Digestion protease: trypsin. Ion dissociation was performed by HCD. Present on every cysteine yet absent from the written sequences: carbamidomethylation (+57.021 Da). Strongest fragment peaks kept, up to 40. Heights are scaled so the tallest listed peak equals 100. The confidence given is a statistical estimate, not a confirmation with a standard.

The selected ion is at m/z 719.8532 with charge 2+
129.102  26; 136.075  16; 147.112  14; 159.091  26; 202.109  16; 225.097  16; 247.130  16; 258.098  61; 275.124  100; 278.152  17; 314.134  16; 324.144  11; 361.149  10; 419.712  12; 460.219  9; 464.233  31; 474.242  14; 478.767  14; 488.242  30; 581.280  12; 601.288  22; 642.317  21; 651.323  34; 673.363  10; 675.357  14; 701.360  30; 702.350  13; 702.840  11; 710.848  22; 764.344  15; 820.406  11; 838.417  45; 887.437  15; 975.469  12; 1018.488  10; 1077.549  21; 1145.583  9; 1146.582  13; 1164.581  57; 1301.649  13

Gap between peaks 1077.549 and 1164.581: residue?
For a gap of 87.032, the match is serine (S), with residue mass 87.032.

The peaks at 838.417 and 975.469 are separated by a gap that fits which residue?
A gap of 137.052 fits histidine (H), residue mass 137.059.

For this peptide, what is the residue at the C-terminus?
Lysine, symbol K.

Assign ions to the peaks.
y1-H2O 129.102; immonium Y 136.075; y1 147.112; immonium W 159.091; int(HS) 225.097; a2 247.130; b2 275.124; y2 278.152; int(HW) 324.144; b7++ 419.712; y3 464.233; b8++ 488.242; b9++ 581.280; y4 601.288; y10-H2O++ 642.317; y10++ 651.323; b6 675.357; p-H2O++ 710.848; y5 764.344; b7-H2O 820.406; b7 838.417; b8 975.469; y8 1077.549; y9-H2O 1146.582; y9 1164.581; y10 1301.649

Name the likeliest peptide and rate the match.
HHSTIVYHWMK
Conf.: 0.99

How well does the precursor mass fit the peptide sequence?
The calculated m/z is 719.8561, so the error is -4.0 ppm.